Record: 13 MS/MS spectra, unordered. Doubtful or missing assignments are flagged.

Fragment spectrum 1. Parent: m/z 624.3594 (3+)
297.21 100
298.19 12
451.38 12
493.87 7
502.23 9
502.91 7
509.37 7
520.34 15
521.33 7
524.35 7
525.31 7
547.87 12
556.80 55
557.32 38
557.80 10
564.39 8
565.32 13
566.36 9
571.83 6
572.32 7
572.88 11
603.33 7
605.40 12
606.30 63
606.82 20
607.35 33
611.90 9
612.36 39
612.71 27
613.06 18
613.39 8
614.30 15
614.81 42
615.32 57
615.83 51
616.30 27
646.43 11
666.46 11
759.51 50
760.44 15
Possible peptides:
1) [iTRAQ8plex]-IVEIPFN[Deamidated]STNK[iTRAQ8plex] [0.55]
Precursor neutral mass: 1870.056 Da
What each peak is:
297.21 100 ?
298.19 12 ?
451.38 12 y1
493.87 7 ?
502.23 9 b6++
502.91 7 ?
509.37 7 ?
520.34 15 ?
521.33 7 ?
524.35 7 ?
525.31 7 ?
547.87 12 y7-H2O++
556.80 55 y7++
557.32 38 ?
557.80 10 ?
564.39 8 ?
565.32 13 y2
566.36 9 ?
571.83 6 ?
572.32 7 ?
572.88 11 ?
603.33 7 b8++
605.40 12 ?
606.30 63 ?
606.82 20 ?
607.35 33 ?
611.90 9 ?
612.36 39 ?
612.71 27 ?
613.06 18 ?
613.39 8 ?
614.30 15 ?
614.81 42 ?
615.32 57 ?
615.83 51 ?
616.30 27 ?
646.43 11 b3
666.46 11 y3
759.51 50 b4
760.44 15 b4 isotope

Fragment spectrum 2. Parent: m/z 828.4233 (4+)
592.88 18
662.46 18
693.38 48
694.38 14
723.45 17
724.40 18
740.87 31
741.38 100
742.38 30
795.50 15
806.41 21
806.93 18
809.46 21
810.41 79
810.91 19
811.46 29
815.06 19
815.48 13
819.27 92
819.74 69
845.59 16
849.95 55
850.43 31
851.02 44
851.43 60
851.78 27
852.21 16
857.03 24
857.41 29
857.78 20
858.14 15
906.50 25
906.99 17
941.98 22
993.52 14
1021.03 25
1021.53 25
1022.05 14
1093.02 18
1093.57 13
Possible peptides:
1) [iTRAQ8plex]-YDSAPATDGSGTALGWTVAWK[iTRAQ8plex]NNYR via the M+1 peak [0.90]
Matched intensity: 31%
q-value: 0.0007
Precursor neutral mass: 3309.664 Da (M+1 peak)
What each peak is:
592.88 18 y6++
662.46 18 ?
693.38 48 ?
694.38 14 ?
723.45 17 ?
724.40 18 ?
740.87 31 b13-H2O++
741.38 100 b4
742.38 30 b4 isotope
795.50 15 ?
806.41 21 b14++
806.93 18 ?
809.46 21 ?
810.41 79 ?
810.91 19 ?
811.46 29 ?
815.06 19 ?
815.48 13 ?
819.27 92 ?
819.74 69 ?
845.59 16 ?
849.95 55 y11++
850.43 31 ?
851.02 44 ?
851.43 60 ?
851.78 27 ?
852.21 16 ?
857.03 24 ?
857.41 29 y21+++
857.78 20 ?
858.14 15 ?
906.50 25 y12++
906.99 17 ?
941.98 22 y13++
993.52 14 ?
1021.03 25 y15++
1021.53 25 ?
1022.05 14 ?
1093.02 18 y17++
1093.57 13 ?

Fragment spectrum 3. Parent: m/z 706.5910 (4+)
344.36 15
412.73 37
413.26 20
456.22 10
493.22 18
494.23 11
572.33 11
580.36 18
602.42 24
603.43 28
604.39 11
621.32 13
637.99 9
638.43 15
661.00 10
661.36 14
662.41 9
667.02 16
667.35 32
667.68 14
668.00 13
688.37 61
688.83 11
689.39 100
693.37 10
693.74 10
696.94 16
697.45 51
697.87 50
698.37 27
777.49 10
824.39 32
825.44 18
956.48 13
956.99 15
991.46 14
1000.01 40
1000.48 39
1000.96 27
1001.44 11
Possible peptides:
1) [iTRAQ8plex]-AMTDTFTLQAHDQFSPFSSSSGR via the M+1 peak [0.55]
Precursor neutral mass: 2822.335 Da (M+1 peak)
What each peak is:
344.36 15 ?
412.73 37 y8++ or b5++
413.26 20 ?
456.22 10 y9++
493.22 18 y5
494.23 11 ?
572.33 11 ?
580.36 18 y6 or a3
602.42 24 ?
603.43 28 ?
604.39 11 ?
621.32 13 ?
637.99 9 ?
638.43 15 ?
661.00 10 ?
661.36 14 ?
662.41 9 ?
667.02 16 ?
667.35 32 y18+++
667.68 14 ?
668.00 13 ?
688.37 61 ?
688.83 11 ?
689.39 100 ?
693.37 10 ?
693.74 10 ?
696.94 16 ?
697.45 51 ?
697.87 50 ?
698.37 27 ?
777.49 10 ?
824.39 32 y8 or b5
825.44 18 ?
956.48 13 b14++
956.99 15 ?
991.46 14 ?
1000.01 40 y18++ or b15++
1000.48 39 ?
1000.96 27 ?
1001.44 11 ?

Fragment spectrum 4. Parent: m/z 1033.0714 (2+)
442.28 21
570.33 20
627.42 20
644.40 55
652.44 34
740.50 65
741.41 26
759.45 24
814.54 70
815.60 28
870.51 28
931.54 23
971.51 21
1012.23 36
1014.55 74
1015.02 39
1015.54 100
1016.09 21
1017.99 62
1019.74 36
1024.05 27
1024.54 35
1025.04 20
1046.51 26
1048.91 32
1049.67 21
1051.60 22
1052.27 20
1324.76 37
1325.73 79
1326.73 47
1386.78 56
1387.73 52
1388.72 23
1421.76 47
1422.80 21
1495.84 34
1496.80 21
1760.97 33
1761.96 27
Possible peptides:
1) [iTRAQ8plex]-HQGLPQEVLN[Deamidated]ENLLR [0.98]
Matched intensity: 38%
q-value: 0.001
Precursor neutral mass: 2064.128 Da
What each peak is:
442.28 21 b1
570.33 20 b2
627.42 20 b3
644.40 55 y5
652.44 34 ?
740.50 65 b4
741.41 26 ?
759.45 24 y6
814.54 70 ?
815.60 28 ?
870.51 28 ?
931.54 23 ?
971.51 21 y8
1012.23 36 ?
1014.55 74 ?
1015.02 39 ?
1015.54 100 ?
1016.09 21 ?
1017.99 62 ?
1019.74 36 ?
1024.05 27 ?
1024.54 35 parent-H2O++
1025.04 20 ?
1046.51 26 ?
1048.91 32 ?
1049.67 21 ?
1051.60 22 ?
1052.27 20 ?
1324.76 37 ?
1325.73 79 y11
1326.73 47 y11 isotope
1386.78 56 ?
1387.73 52 ?
1388.72 23 ?
1421.76 47 b10
1422.80 21 b10 isotope
1495.84 34 y13
1496.80 21 y13 isotope
1760.97 33 b13-NH3
1761.96 27 b13-NH3 isotope

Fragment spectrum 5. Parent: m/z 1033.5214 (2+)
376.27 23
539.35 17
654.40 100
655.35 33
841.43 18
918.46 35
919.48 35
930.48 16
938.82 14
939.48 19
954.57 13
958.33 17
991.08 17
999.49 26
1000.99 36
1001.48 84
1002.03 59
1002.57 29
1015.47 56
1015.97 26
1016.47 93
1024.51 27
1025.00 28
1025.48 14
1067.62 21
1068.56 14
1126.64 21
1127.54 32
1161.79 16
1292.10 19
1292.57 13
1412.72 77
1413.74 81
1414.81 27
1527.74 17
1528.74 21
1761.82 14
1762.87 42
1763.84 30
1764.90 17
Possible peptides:
1) [iTRAQ8plex]-AYN[Deamidated]MVDIIHSVVDER [0.99]
Matched intensity: 42%
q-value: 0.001
Precursor neutral mass: 2065.028 Da
What each peak is:
376.27 23 b1
539.35 17 b2
654.40 100 b3
655.35 33 b3 isotope
841.43 18 y7
918.46 35 ?
919.48 35 ?
930.48 16 ?
938.82 14 ?
939.48 19 ?
954.57 13 y8
958.33 17 ?
991.08 17 ?
999.49 26 b6
1000.99 36 ?
1001.48 84 ?
1002.03 59 ?
1002.57 29 ?
1015.47 56 ?
1015.97 26 ?
1016.47 93 ?
1024.51 27 parent-H2O++
1025.00 28 ?
1025.48 14 ?
1067.62 21 y9
1068.56 14 y9 isotope
1126.64 21 ?
1127.54 32 ?
1161.79 16 ?
1292.10 19 ?
1292.57 13 ?
1412.72 77 y12
1413.74 81 y12 isotope
1414.81 27 ?
1527.74 17 y13
1528.74 21 ?
1761.82 14 ?
1762.87 42 b13
1763.84 30 b13 isotope
1764.90 17 ?

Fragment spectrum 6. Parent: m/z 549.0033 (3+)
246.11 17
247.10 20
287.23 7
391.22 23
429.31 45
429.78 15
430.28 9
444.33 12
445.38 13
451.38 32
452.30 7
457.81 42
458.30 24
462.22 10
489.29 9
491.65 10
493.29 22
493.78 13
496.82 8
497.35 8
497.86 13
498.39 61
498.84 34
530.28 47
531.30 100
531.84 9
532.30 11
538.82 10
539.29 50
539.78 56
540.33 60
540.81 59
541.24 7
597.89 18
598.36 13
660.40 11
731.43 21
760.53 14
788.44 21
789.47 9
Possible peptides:
1) QGTIFLAGPPLVK[iTRAQ8plex] [0.99]
Matched intensity: 37%
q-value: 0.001
Precursor neutral mass: 1643.988 Da
What each peak is:
246.11 17 ?
247.10 20 ?
287.23 7 b3
391.22 23 ?
429.31 45 y5++
429.78 15 ?
430.28 9 ?
444.33 12 ?
445.38 13 ?
451.38 32 y1
452.30 7 y1 isotope
457.81 42 y6++
458.30 24 ?
462.22 10 ?
489.29 9 ?
491.65 10 b10++
493.29 22 y7++
493.78 13 ?
496.82 8 ?
497.35 8 ?
497.86 13 ?
498.39 61 ?
498.84 34 ?
530.28 47 b5-NH3
531.30 100 ?
531.84 9 ?
532.30 11 ?
538.82 10 ?
539.29 50 b11-H2O++
539.78 56 ?
540.33 60 ?
540.81 59 ?
541.24 7 ?
597.89 18 b12++
598.36 13 ?
660.40 11 b6
731.43 21 b7
760.53 14 y4
788.44 21 b8
789.47 9 b8 isotope

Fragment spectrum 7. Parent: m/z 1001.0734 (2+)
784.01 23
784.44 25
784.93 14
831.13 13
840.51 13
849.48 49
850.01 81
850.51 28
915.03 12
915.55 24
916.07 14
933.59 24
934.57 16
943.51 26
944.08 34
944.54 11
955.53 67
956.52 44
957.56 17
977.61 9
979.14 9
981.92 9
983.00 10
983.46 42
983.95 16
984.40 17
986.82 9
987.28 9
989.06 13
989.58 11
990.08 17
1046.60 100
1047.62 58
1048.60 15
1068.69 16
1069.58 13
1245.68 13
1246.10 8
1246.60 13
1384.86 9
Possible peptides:
1) [iTRAQ8plex]-NVTASGVIPQISLIMGP [0.60]
Precursor neutral mass: 2000.132 Da
What each peak is:
784.01 23 ?
784.44 25 ?
784.93 14 ?
831.13 13 ?
840.51 13 y8-H2O
849.48 49 ?
850.01 81 ?
850.51 28 ?
915.03 12 ?
915.55 24 b7-H2O
916.07 14 ?
933.59 24 b7
934.57 16 b7 isotope
943.51 26 ?
944.08 34 ?
944.54 11 ?
955.53 67 y9
956.52 44 y9 isotope
957.56 17 ?
977.61 9 ?
979.14 9 ?
981.92 9 ?
983.00 10 ?
983.46 42 ?
983.95 16 ?
984.40 17 ?
986.82 9 ?
987.28 9 ?
989.06 13 ?
989.58 11 ?
990.08 17 ?
1046.60 100 b8
1047.62 58 b8 isotope
1048.60 15 ?
1068.69 16 y10
1069.58 13 y10 isotope
1245.68 13 ?
1246.10 8 ?
1246.60 13 ?
1384.86 9 b11

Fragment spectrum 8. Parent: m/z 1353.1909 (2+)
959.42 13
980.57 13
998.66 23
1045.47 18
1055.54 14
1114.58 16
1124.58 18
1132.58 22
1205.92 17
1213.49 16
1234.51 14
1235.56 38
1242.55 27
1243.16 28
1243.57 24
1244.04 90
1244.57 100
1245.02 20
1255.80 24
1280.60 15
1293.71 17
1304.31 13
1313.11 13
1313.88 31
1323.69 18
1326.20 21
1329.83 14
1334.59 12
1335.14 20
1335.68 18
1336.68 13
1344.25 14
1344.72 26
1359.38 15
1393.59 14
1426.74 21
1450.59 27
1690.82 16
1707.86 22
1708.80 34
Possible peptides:
1) [iTRAQ8plex]-SSSK[iTRAQ8plex]GSLGGGFSSGGFSGGSFSR [0.90]
Matched intensity: 26%
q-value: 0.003
Precursor neutral mass: 2704.367 Da
What each peak is:
959.42 13 ?
980.57 13 b4-H2O
998.66 23 b4
1045.47 18 y11
1055.54 14 b5
1114.58 16 ?
1124.58 18 ?
1132.58 22 y12
1205.92 17 ?
1213.49 16 ?
1234.51 14 ?
1235.56 38 ?
1242.55 27 ?
1243.16 28 ?
1243.57 24 ?
1244.04 90 ?
1244.57 100 ?
1245.02 20 ?
1255.80 24 b7
1280.60 15 ?
1293.71 17 ?
1304.31 13 ?
1313.11 13 ?
1313.88 31 ?
1323.69 18 ?
1326.20 21 ?
1329.83 14 ?
1334.59 12 ?
1335.14 20 ?
1335.68 18 ?
1336.68 13 y14
1344.25 14 parent-H2O++
1344.72 26 ?
1359.38 15 ?
1393.59 14 y15
1426.74 21 b10
1450.59 27 y16
1690.82 16 y19-NH3
1707.86 22 y19
1708.80 34 ?

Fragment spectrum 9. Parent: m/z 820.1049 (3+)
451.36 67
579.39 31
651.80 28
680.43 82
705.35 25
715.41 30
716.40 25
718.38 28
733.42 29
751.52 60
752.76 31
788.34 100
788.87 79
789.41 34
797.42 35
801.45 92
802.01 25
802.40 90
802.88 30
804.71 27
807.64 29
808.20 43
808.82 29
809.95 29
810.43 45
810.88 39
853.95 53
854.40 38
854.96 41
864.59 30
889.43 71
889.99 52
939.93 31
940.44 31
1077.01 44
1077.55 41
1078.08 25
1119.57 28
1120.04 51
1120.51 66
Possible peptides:
1) [iTRAQ8plex]-DQTDDQVTIDSALATQK[iTRAQ8plex] via the M+1 peak [0.90]
Matched intensity: 32%
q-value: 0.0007
Precursor neutral mass: 2457.293 Da (M+1 peak)
What each peak is:
451.36 67 y1
579.39 31 y2
651.80 28 b9-H2O++
680.43 82 y3
705.35 25 ?
715.41 30 ?
716.40 25 ?
718.38 28 b10++
733.42 29 y4-H2O
751.52 60 y4
752.76 31 ?
788.34 100 ?
788.87 79 ?
789.41 34 ?
797.42 35 b12++
801.45 92 ?
802.01 25 ?
802.40 90 ?
802.88 30 ?
804.71 27 ?
807.64 29 ?
808.20 43 ?
808.82 29 ?
809.95 29 ?
810.43 45 ?
810.88 39 ?
853.95 53 b13++
854.40 38 ?
854.96 41 ?
864.59 30 y5
889.43 71 b14++
889.99 52 ?
939.93 31 b15++
940.44 31 ?
1077.01 44 ?
1077.55 41 ?
1078.08 25 ?
1119.57 28 y8-H2O
1120.04 51 ?
1120.51 66 ?

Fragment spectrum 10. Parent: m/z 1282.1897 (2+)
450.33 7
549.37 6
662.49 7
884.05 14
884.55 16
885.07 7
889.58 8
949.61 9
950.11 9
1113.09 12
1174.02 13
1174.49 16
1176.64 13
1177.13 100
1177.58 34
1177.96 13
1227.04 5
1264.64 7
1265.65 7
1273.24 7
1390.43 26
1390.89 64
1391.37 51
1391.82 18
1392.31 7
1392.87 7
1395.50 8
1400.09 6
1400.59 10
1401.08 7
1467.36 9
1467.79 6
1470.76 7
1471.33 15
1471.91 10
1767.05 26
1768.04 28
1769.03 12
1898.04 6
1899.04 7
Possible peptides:
1) EFFEIMPNYAK[iTRAQ8plex]NIIVGFAR [0.90]
Matched intensity: 19%
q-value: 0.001
Precursor neutral mass: 2562.365 Da
What each peak is:
450.33 7 y4
549.37 6 y5
662.49 7 y6
884.05 14 y13++
884.55 16 ?
885.07 7 ?
889.58 8 y8
949.61 9 y14++
950.11 9 ?
1113.09 12 ?
1174.02 13 ?
1174.49 16 ?
1176.64 13 ?
1177.13 100 ?
1177.58 34 ?
1177.96 13 ?
1227.04 5 ?
1264.64 7 ?
1265.65 7 ?
1273.24 7 parent-H2O++
1390.43 26 ?
1390.89 64 ?
1391.37 51 ?
1391.82 18 ?
1392.31 7 ?
1392.87 7 ?
1395.50 8 ?
1400.09 6 ?
1400.59 10 ?
1401.08 7 ?
1467.36 9 ?
1467.79 6 ?
1470.76 7 ?
1471.33 15 ?
1471.91 10 ?
1767.05 26 y13
1768.04 28 y13 isotope
1769.03 12 ?
1898.04 6 y14
1899.04 7 y14 isotope

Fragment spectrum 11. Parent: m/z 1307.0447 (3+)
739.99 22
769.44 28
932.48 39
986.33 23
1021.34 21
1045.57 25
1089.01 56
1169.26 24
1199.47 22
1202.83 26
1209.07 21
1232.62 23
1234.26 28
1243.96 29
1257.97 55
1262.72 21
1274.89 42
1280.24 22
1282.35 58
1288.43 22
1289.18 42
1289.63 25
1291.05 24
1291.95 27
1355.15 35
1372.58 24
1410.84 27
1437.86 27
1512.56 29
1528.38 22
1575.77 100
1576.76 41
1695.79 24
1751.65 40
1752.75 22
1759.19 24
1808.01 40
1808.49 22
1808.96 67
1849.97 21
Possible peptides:
1) [iTRAQ8plex]-IITHPNFN[Deamidated]GNTLDNDIMLIK[iTRAQ8plex]LSSPATLNSR [0.40]
2) [iTRAQ8plex]-IITHPN[Deamidated]FNGNTLDNDIMLIK[iTRAQ8plex]LSSPATLNSR [0.10]
3) [iTRAQ8plex]-IITHPNFNGN[Deamidated]TLDNDIMLIK[iTRAQ8plex]LSSPATLNSR [0.10]
Precursor neutral mass: 3918.112 Da
What each peak is, assuming the first:
739.99 22 ?
769.44 28 b4
932.48 39 y9
986.33 23 b15++
1021.34 21 ?
1045.57 25 y10
1089.01 56 y17++
1169.26 24 ?
1199.47 22 ?
1202.83 26 ?
1209.07 21 ?
1232.62 23 ?
1234.26 28 ?
1243.96 29 ?
1257.97 55 ?
1262.72 21 ?
1274.89 42 ?
1280.24 22 ?
1282.35 58 ?
1288.43 22 ?
1289.18 42 ?
1289.63 25 ?
1291.05 24 ?
1291.95 27 ?
1355.15 35 ?
1372.58 24 ?
1410.84 27 ?
1437.86 27 b20++
1512.56 29 ?
1528.38 22 ?
1575.77 100 y26++
1576.76 41 ?
1695.79 24 ?
1751.65 40 y29++
1752.75 22 ?
1759.19 24 ?
1808.01 40 ?
1808.49 22 ?
1808.96 67 ?
1849.97 21 ?

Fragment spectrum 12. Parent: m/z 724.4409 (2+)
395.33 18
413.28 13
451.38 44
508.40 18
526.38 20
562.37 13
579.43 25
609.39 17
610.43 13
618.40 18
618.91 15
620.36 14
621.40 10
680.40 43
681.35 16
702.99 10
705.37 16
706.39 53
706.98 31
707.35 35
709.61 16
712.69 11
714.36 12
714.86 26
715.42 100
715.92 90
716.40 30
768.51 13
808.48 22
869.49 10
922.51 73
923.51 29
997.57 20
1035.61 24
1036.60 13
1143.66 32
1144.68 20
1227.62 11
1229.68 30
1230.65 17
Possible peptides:
1) VLTVINQTQK[iTRAQ8plex] [0.99]
Matched intensity: 53%
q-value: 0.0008
Precursor neutral mass: 1446.867 Da
What each peak is:
395.33 18 b4-H2O
413.28 13 b4
451.38 44 y1
508.40 18 b5-H2O
526.38 20 b5
562.37 13 y2-NH3
579.43 25 y2
609.39 17 y8-H2O++
610.43 13 ?
618.40 18 y8++
618.91 15 ?
620.36 14 ?
621.40 10 ?
680.40 43 y3
681.35 16 y3 isotope
702.99 10 ?
705.37 16 ?
706.39 53 ?
706.98 31 ?
707.35 35 ?
709.61 16 ?
712.69 11 ?
714.36 12 ?
714.86 26 ?
715.42 100 parent-H2O++
715.92 90 ?
716.40 30 ?
768.51 13 b7
808.48 22 y4
869.49 10 b8
922.51 73 y5
923.51 29 y5 isotope
997.57 20 b9
1035.61 24 y6
1036.60 13 y6 isotope
1143.66 32 ?
1144.68 20 ?
1227.62 11 ?
1229.68 30 ?
1230.65 17 ?

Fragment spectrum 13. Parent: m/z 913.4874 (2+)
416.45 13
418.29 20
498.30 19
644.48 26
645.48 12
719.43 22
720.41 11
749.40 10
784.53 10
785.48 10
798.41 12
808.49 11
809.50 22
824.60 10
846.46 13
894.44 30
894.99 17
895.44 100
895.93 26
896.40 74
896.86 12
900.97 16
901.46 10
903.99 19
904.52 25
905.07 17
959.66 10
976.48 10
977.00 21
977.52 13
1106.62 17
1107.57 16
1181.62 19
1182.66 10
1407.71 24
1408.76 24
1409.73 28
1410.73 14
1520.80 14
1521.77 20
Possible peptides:
1) [iTRAQ8plex]-IGEDFISDLDQLR via the M+1 peak [0.99]
Matched intensity: 35%
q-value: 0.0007
Precursor neutral mass: 1824.960 Da (M+1 peak)
What each peak is:
416.45 13 ?
418.29 20 b1
498.30 19 ?
644.48 26 y5
645.48 12 y5 isotope
719.43 22 b4
720.41 11 b4 isotope
749.40 10 ?
784.53 10 ?
785.48 10 ?
798.41 12 ?
808.49 11 ?
809.50 22 ?
824.60 10 ?
846.46 13 y7
894.44 30 ?
894.99 17 ?
895.44 100 ?
895.93 26 ?
896.40 74 ?
896.86 12 ?
900.97 16 ?
901.46 10 ?
903.99 19 parent-H2O++
904.52 25 ?
905.07 17 ?
959.66 10 y8
976.48 10 ?
977.00 21 ?
977.52 13 ?
1106.62 17 y9
1107.57 16 ?
1181.62 19 b8
1182.66 10 b8 isotope
1407.71 24 y12
1408.76 24 y12 isotope
1409.73 28 b10
1410.73 14 b10 isotope
1520.80 14 b11-NH3
1521.77 20 ?

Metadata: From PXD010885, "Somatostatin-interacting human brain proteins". The biological material was derived from Homo sapiens. Affinity capture interactome study identifying human brain proteins that bind somatostatin. Biotinylated SST28, SST14 and a truncated control peptide (SST14Δ7–10) were used as baits on streptavidin beads with frontal lobe extracts from three non-dementia brains; eluates were iTRAQ 8-plex labelled and pooled for relative quantitation. Streptavidin bead capture with biotinylated SST baits, acidic elution, TCEP reduction, 4-vinylpyridine alkylation, trypsin digestion, iTRAQ 8-plex labelling, pooled; C18 or high pH fractionation; nanoLC C18 on Orbitrap Fusion, SPS-MS3 (CID MS2, HCD MS3). Sample details: material: brain frontal lobe extract; clinical group: non-dementia postmortem; extract: streptavidin affinity capture eluate with biotinylated somatostatin peptide baits; mixed baits: SST28, SST14, SST14Δ7–10 control. The enzyme used for digestion was trypsin. Measured on Orbitrap Fusion ETD (CID). Expect fragment mass errors of up to 0.5 m/z.